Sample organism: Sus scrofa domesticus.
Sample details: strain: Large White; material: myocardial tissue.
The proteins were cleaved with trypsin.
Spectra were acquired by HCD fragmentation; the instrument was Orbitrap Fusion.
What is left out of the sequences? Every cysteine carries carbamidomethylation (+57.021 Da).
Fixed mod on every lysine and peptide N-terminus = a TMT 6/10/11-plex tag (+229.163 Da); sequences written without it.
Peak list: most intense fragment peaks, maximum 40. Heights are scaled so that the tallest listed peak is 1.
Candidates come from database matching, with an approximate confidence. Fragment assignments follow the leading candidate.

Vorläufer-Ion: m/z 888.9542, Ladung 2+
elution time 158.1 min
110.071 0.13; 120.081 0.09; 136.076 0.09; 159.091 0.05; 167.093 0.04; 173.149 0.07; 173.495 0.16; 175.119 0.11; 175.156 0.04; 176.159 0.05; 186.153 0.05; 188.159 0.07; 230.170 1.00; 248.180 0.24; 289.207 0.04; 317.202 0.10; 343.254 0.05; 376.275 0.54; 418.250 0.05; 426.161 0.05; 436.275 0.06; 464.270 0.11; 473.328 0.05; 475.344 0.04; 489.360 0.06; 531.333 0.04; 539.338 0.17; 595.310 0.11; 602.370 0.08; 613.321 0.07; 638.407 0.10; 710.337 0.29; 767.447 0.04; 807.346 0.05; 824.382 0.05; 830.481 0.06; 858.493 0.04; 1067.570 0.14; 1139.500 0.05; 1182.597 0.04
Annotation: {"immonium F": 120.081, "immonium Y": 136.076, "immonium W": 159.091, "cleaved tag": 230.170, "a(1)": 289.207, "b(1)": 317.202, "y(1)": 376.275, "a(2)": 436.275, "b(2)": 464.270, "y(2)": 539.338, "b(3)": 595.310, "y(3)": 638.407, "b(4)": 710.337, "y(4)": 767.447, "b(5)-NH3": 807.346, "b(5)": 824.382, "y(6)": 1067.570, "b(7)": 1139.500, "y(7)": 1182.597}
Match: SFMN[+0.9840]NWEVYK
ID confidence: 99%
Elemental formula: C77[13C]8H123N15[15N]2O22S
Precursor mass error: -1.1 ppm
Share of listed intensity explained: 67%
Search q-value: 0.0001
Neutral mass: 1775.894 Da